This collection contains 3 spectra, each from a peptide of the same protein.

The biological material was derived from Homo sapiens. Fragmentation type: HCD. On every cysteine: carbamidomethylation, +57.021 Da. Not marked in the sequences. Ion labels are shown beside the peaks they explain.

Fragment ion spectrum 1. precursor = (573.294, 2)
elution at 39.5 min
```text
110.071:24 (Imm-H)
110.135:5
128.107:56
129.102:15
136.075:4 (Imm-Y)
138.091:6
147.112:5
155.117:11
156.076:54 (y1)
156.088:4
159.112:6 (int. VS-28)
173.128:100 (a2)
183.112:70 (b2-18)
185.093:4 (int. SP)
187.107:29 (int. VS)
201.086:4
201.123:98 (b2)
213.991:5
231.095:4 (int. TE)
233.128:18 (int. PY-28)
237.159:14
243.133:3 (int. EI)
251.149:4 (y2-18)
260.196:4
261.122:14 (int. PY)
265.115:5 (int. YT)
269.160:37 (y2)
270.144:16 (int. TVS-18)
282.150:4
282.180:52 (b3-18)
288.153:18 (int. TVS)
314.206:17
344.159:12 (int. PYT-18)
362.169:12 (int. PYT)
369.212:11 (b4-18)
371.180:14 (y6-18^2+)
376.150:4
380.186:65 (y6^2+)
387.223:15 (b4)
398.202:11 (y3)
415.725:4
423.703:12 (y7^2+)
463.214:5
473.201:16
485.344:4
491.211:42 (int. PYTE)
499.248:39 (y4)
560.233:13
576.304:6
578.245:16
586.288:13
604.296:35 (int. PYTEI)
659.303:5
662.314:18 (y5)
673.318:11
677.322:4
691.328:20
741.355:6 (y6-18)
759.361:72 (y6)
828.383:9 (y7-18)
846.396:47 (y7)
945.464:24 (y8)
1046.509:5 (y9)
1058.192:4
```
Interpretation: VTVSPYTEIH
How sure: firm

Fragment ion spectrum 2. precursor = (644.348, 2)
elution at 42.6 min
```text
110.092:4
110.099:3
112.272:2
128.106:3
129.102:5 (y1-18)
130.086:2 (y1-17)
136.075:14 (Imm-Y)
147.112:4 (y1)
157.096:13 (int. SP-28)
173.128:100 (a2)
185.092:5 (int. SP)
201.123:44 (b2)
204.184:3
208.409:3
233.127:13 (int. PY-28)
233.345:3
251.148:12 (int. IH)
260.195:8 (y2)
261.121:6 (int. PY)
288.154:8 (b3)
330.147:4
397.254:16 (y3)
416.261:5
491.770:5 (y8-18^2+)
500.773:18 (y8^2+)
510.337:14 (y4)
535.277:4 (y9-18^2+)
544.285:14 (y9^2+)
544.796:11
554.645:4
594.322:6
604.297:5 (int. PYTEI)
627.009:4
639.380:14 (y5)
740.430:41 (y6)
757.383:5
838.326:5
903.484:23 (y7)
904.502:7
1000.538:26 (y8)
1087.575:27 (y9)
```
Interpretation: TVSPYTEIHLK
How sure: firm

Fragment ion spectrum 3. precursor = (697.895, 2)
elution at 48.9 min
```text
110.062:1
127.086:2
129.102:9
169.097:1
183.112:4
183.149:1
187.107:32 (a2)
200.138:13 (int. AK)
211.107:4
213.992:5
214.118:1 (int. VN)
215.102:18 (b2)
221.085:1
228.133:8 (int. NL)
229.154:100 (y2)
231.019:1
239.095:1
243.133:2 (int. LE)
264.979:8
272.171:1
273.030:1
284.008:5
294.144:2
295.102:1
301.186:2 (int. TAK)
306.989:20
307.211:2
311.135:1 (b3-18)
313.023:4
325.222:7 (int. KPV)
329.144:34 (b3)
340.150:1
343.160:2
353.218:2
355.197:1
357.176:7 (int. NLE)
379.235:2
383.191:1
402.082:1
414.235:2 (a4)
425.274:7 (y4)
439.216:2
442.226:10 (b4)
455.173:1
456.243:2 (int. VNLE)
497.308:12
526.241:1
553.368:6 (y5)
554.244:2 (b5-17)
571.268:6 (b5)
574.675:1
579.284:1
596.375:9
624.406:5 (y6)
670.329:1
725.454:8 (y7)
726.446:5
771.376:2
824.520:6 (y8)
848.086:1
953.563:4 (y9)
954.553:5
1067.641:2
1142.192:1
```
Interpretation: DVNLEVTAKPVPL
How sure: firm

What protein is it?
N-myc-interactor (NMI, Q13287).

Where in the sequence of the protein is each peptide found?
DVNLEVTAKPVPL (130-142), VTVSPYTEIH (233-242), TVSPYTEIHLK (234-244).

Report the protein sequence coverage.
25 of 307 residues covered (8%).